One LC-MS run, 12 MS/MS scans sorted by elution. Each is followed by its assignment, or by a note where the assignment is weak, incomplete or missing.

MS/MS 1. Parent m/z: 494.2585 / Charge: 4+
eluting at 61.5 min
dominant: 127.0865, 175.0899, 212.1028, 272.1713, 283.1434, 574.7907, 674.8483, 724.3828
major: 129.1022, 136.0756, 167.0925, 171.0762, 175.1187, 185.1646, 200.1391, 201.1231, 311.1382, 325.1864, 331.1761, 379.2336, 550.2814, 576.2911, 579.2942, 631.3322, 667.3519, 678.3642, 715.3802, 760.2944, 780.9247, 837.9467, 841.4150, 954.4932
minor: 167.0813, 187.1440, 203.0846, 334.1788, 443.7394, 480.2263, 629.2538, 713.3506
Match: AMPNLVSLH(cam)LQHC(cam)QIR (prob. 75%)
Annotation: 175.1187 y1+, 576.2911 y4+, 713.3506 y5+, 841.4150 y6+, 954.4932 y7+, 574.7907 y8++, 674.8483 y10++, 724.3828 y11++, 780.9247 y12++, 837.9467 y13++, 443.7394 y14++++, 203.0846 b2+, 715.3802 y11-H2O++, 175.0899 a2+, 201.1231 int(SL), 212.1028 int(PN), 325.1864 int(PNL)

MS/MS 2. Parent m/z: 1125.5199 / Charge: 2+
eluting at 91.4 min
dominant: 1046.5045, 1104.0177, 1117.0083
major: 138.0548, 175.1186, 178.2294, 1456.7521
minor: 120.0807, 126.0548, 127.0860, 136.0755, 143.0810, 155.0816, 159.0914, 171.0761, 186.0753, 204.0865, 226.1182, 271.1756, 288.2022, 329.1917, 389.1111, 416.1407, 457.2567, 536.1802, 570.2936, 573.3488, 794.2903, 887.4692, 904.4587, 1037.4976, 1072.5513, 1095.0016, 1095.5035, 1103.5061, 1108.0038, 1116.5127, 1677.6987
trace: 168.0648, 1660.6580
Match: (carb)-DSC(cam)TMRPSSLGQGAGEVWLR (prob. 35%)
Annotation: 175.1186 y1+, 288.2022 y2+, 573.3488 y4+, 887.4692 y8+, 1072.5513 y10+, 1456.7521 y14+, 1046.5045 y19++, 794.2903 b6+, 1677.6987 b16+, 271.1756 y2-NH3+, 457.2567 y3-NH3+, 1037.4976 y19-H2O++, 1660.6580 b16-NH3+, 1116.5127 parent-H2O++, 1117.0083 parent-NH3++, 159.0914 Imm-W

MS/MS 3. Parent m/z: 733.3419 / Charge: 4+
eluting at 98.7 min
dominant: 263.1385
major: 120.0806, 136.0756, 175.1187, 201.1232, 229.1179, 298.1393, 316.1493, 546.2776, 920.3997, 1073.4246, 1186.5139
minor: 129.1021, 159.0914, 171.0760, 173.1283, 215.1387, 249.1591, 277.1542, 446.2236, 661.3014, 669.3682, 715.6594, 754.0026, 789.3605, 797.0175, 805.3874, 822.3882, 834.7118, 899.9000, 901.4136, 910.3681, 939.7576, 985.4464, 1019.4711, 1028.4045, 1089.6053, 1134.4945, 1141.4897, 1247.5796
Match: IDSLLEN(deam)DRQQTHMLDVMQDHFSR selected as M+1 (prob. 75%) / IDSLLENDRQ(deam)QTHMLDVMQDHFSR selected as M+1 (prob. 5%) / IDSLLEN(deam)DRQQ(deam)THMLDVMQDHFSR (prob. 5%)
Organism: Homo sapiens
Annotation (first sequence): 175.1187 y1+, 546.2776 y4+, 661.3014 y5+, 789.3605 y6+, 920.3997 y7+, 1019.4711 y8+, 1134.4945 y9+, 1247.5796 y10+, 229.1179 b2+, 316.1493 b3+, 901.4136 b8+, 298.1393 b3-H2O+, 201.1232 a2+, 120.0806 Imm-F

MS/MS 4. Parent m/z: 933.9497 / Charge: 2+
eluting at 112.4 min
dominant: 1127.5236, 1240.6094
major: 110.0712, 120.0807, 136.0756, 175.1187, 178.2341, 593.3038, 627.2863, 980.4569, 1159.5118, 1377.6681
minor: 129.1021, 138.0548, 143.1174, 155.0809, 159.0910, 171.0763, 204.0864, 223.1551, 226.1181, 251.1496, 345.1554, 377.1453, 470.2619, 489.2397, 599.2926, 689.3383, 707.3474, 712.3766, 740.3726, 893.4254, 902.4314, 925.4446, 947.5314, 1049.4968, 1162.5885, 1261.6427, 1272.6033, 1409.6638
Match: TW(diox)GLHLFSWNPSYAR (prob. 85%)
Modified residues: dioxidation on W2 | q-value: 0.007 | Organism: Homo sapiens
Annotation: 175.1187 y1+, 593.3038 y5+, 707.3474 y6+, 893.4254 y7+, 980.4569 y8+, 1127.5236 y9+, 1240.6094 y10+, 1377.6681 y11+, 689.3383 y11++, 377.1453 b3+, 627.2863 b5+, 740.3726 b6+, 599.2926 a5+, 712.3766 a6+, 223.1551 int(LH-CO), 251.1496 int(LH), 110.0712 Imm-H, 120.0807 Imm-F, 136.0756 Imm-Y, 159.0910 Imm-W

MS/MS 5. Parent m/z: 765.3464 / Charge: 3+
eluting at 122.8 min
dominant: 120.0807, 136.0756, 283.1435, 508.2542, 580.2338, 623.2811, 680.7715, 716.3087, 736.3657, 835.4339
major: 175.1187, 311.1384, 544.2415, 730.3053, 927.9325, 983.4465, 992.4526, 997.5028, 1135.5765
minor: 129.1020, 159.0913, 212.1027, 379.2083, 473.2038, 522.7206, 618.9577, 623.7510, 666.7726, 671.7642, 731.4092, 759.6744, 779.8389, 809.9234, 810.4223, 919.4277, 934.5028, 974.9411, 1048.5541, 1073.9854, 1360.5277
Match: FYEGPELVADSNVVLDTTMR + a calcium ion in place of two protons (+37.947 Da) (site open) (prob. 90%)
Organism: Homo sapiens
Annotation: 175.1187 y1+, 508.2542 y4+, 623.2811 y5+, 736.3657 y6+, 835.4339 y7+, 934.5028 y8+, 1048.5541 y9+, 1135.5765 y10+, 927.9325 y17++, 618.9577 y17+++, 992.4526 y18++, 1073.9854 y19++, 311.1384 b2+, 1360.5277 b12+, 983.4465 y18-H2O++, 283.1435 a2+, 759.6744 parent-NH3+++, 120.0807 Imm-F, 136.0756 Imm-Y

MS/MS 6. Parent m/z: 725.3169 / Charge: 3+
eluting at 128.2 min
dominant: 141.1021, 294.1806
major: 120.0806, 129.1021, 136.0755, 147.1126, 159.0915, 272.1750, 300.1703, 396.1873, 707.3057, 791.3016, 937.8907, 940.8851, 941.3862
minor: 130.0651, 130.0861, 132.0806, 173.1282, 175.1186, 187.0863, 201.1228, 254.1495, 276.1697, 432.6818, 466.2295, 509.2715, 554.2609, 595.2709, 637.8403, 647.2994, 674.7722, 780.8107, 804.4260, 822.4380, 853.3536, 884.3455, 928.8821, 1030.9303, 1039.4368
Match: LWSLNPDTGLWEEEGDFK, carrying a calcium ion in place of two protons (+37.947 Da) at an undetermined site (prob. 90%)
Organism: Homo sapiens
Annotation: 147.1126 y1+, 294.1806 y2+, 466.2295 y4+, 595.2709 y5+, 853.3536 y7+, 1039.4368 y8+, 780.8107 y13++, 937.8907 y16++, 1030.9303 y17++, 300.1703 b2+, 129.1021 y1-H2O+, 130.0861 y1-NH3+, 276.1697 y2-H2O+, 928.8821 y16-H2O++, 272.1750 a2+, 173.1282 int(SL-CO), 201.1228 int(SL), 120.0806 Imm-F, 159.0915 Imm-W

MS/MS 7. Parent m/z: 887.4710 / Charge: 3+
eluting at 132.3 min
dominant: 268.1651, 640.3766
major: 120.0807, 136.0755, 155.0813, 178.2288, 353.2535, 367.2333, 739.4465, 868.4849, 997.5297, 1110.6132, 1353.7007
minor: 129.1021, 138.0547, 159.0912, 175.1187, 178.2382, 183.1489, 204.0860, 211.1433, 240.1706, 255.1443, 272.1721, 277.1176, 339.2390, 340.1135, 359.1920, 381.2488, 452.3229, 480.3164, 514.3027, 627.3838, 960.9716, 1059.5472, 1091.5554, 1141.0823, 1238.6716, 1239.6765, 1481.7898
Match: LPGLVFLYM(ox)EKN(deam)QLEEVPSALPR (prob. 90%) / LPGLVFLYM(ox)EKNQ(deam)LEEVPSALPR (prob. 10%)
Modified residues: oxidation on M9 and deamidation on N12 | Organism: Homo sapiens
Annotation (first sequence): 175.1187 y1+, 272.1721 y2+, 640.3766 y6+, 739.4465 y7+, 868.4849 y8+, 997.5297 y9+, 1110.6132 y10+, 1238.6716 y11+, 1353.7007 y12+, 1481.7898 y13+, 960.9716 y16++, 211.1433 b2+, 268.1651 b3+, 381.2488 b4+, 480.3164 b5+, 627.3838 b6+, 1059.5472 b18++, 255.1443 y2-NH3+, 183.1489 a2+, 240.1706 a3+, 353.2535 a4+, 452.3229 a5+, 155.0813 int(PG), 367.2333 int(PGLV), 514.3027 int(PGLVF), 120.0807 Imm-F, 136.0755 Imm-Y, 1239.6765 y11+ iso1

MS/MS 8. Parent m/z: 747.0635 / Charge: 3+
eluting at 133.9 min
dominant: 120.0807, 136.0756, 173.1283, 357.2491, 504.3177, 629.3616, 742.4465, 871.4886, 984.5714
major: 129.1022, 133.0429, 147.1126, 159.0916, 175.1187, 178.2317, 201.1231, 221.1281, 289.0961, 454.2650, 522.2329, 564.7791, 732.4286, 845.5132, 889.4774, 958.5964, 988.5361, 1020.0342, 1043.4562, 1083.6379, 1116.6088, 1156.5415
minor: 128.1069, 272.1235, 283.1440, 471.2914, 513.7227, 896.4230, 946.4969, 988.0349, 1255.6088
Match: none found

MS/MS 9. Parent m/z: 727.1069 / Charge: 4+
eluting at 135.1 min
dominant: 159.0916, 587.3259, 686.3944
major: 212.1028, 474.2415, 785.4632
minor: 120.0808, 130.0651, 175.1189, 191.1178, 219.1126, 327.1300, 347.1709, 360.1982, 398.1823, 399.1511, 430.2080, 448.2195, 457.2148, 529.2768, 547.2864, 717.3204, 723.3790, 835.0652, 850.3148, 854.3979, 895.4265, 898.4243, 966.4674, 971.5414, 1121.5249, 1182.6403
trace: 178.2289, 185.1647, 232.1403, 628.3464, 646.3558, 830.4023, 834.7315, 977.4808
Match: AFQTVVLDPEGDAQIDPNWVVLNQGR with an aluminium ion in place of three protons (+23.958 Da) (unlocalised) (prob. 90%)
Organism: Homo sapiens
Annotation: 175.1189 y1+, 232.1403 y2+, 360.1982 y3+, 474.2415 y4+, 587.3259 y5+, 686.3944 y6+, 785.4632 y7+, 971.5414 y8+, 1182.6403 y10+, 219.1126 b2+, 347.1709 b3+, 448.2195 b4+, 547.2864 b5+, 646.3558 b6+, 898.4243 b8+, 457.2148 y4-NH3+, 1121.5249 y20-H2O++, 430.2080 b4-H2O+, 529.2768 b5-H2O+, 628.3464 b6-H2O+, 191.1178 a2+, 212.1028 int(PN), 327.1300 int(DPN), 398.1823 int(PNW), 399.1511 int(PEGD), 120.0808 Imm-F, 159.0916 Imm-W

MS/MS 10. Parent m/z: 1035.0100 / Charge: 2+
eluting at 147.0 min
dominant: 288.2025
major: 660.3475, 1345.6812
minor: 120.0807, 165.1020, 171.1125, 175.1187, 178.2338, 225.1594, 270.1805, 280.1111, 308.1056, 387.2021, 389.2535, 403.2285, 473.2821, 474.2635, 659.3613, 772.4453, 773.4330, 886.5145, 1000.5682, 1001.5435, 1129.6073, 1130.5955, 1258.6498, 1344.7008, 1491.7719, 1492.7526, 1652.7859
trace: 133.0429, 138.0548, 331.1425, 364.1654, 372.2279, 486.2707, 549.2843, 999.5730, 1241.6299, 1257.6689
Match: LGVFC(cam)FSQEN(deam)IIWAN(deam)LR (prob. 95%)
Modified residues: carbamidomethylation on C5, deamidation on N10 and deamidation on N15 | Organism: Homo sapiens
Annotation: 175.1187 y1+, 288.2025 y2+, 403.2285 y3+, 474.2635 y4+, 660.3475 y5+, 773.4330 y6+, 886.5145 y7+, 1001.5435 y8+, 1130.5955 y9+, 1258.6498 y10+, 1345.6812 y11+, 1492.7526 y12+, 1652.7859 y13+, 171.1125 b2+, 270.1805 b3+, 1241.6299 y10-NH3+, 280.1111 int(FC(cam)-CO), 308.1056 int(FC(cam)), 120.0807 Imm-F, 133.0429 Imm-C(cam)

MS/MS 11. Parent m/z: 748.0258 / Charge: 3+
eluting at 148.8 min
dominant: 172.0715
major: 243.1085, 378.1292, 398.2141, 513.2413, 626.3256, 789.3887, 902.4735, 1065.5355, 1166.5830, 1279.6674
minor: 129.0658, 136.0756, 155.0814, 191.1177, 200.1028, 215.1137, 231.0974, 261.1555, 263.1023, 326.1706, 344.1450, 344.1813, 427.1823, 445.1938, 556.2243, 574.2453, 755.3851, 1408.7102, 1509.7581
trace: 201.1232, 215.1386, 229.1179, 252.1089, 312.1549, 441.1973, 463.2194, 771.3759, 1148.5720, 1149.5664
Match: (carb)-AGAFDDLTELTYLYLDHNK (prob. 85%)
Modified residues: carbamylation on the N-terminus | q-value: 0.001 | Organism: Homo sapiens
Annotation: 261.1555 y2+, 398.2141 y3+, 513.2413 y4+, 626.3256 y5+, 789.3887 y6+, 902.4735 y7+, 1065.5355 y8+, 1166.5830 y9+, 1279.6674 y10+, 1408.7102 y11+, 1509.7581 y12+, 755.3851 y12++, 172.0715 b2+, 243.1085 b3+, 771.3759 y6-H2O+, 1148.5720 y9-H2O+, 1149.5664 y9-NH3+, 215.1137 a3+, 129.0658 int(GA), 201.1232 int(DL-CO), 215.1386 int(LT), 229.1179 int(DL), 231.0974 int(TE), 252.1089 int(HN), 263.1023 int(FD), 326.1706 int(LTE-H2O), 344.1450 int(DDL), 344.1813 int(LTE), 378.1292 int(FDD), 445.1938 int(DDLT), 136.0756 Imm-Y

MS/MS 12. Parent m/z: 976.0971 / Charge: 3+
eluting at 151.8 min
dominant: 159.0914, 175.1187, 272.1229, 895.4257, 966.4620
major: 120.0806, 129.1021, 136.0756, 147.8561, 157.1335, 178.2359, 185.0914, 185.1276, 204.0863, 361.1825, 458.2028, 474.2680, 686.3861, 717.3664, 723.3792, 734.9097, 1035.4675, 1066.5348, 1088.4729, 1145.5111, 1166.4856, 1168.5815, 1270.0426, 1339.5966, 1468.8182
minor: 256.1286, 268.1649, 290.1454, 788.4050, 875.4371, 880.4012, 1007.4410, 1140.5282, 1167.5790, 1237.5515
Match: LATTGQLYLAWQAGMDM(ox)C(cam)SAGWLADR and an aluminium ion in place of three protons (+23.958 Da), position not fixed by the fragments (prob. 25%) / LATTGQLYLAWQAGM(ox)DMC(cam)SAGWLADR + an aluminium ion in place of three protons (+23.958 Da) (site open) (prob. 15%)
Annotation (first sequence): 175.1187 y1+, 290.1454 y2+, 361.1825 y3+, 474.2680 y4+, 717.3664 y6+, 788.4050 y7+, 875.4371 y8+, 1035.4675 y9+, 185.1276 b2+, 268.1649 b3-H2O+, 157.1335 a2+, 136.0756 Imm-Y, 159.0914 Imm-W

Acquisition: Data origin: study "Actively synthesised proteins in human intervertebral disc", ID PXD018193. Species of origin: Homo sapiens. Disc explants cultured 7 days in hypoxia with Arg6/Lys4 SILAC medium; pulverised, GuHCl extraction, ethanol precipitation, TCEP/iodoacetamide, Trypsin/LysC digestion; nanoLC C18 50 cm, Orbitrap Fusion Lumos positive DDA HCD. The proteins were cleaved with trypsin. Mass spectrometer Orbitrap Fusion Lumos, fragmentation HCD.